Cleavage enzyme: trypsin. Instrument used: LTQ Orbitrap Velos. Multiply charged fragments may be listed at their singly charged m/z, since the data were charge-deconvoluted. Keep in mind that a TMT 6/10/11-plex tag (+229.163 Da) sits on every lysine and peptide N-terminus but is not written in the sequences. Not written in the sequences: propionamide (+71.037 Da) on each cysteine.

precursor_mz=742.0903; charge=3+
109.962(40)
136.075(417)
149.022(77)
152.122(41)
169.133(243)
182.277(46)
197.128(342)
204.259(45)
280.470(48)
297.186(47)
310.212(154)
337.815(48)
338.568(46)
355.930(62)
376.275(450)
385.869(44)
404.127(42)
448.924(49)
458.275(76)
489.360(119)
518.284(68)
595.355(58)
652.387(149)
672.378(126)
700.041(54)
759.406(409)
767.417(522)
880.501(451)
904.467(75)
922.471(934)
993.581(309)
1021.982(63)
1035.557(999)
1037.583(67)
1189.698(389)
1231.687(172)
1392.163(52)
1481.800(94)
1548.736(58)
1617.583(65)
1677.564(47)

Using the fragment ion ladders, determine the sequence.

The 3+ precursor at m/z 742.0903 corresponds to a neutral mass of 2223.249 Da.

y series, read from the C-terminus, starting from water plus a proton (19.018):
y1 376.275: +357.257 = K(+229.16)
y2 489.360: +113.085 = L/I
y3 652.387: +163.027 = M(+31.99)
y4 767.417: +115.030 = D
y5 880.501: +113.084 = L/I
y6 993.581: +113.080 = L/I
y8 1189.698: +196.117 = a gap, perhaps P + V
End of the y ladder to MH+: 1034.56 = residues left unassigned

b series, N-terminal end first, starting from the mass of a proton (1.007):
b2 458.275: +457.268 = a gap, perhaps D + L/I, or E + V, or M + P, or N + N, after taking off the terminal +229.16
b4 672.378: +214.103 = a gap, perhaps D + V
b5 759.406: +87.028 = S
b6 922.471: +163.065 = Y
b7 1035.557: +113.086 = L/I
b9 1231.687: +196.130 = a gap, perhaps P + V

These steps get as far as {457.268}{214.103}SYL{196.130}LLDM[Dioxidation]LK, leaving the gaps open. Mass does not tell L from I, so L stands for either.

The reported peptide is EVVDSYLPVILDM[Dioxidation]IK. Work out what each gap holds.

The gap of 457.268 is [TMT6plex]-EV, calculated 457.274.
The gap of 214.103 is VD, calculated 214.095.
The gap of 196.130 is PV, calculated 196.121.
Calculated mass 2223.248 Da; observed 2223.249 Da.

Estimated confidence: 90%
Matched peaks:
136.075 imm Y
169.133 PV-CO internal
197.128 PV internal
310.212 LPV internal
376.275 y1
458.275 b2
489.360 y2
595.355 y8^2
652.387 y3
672.378 b4
759.406 b5
767.417 y4
880.501 y5
904.467 b6-H2O
922.471 b6
993.581 y6
1035.557 b7
1189.698 y8
1231.687 b9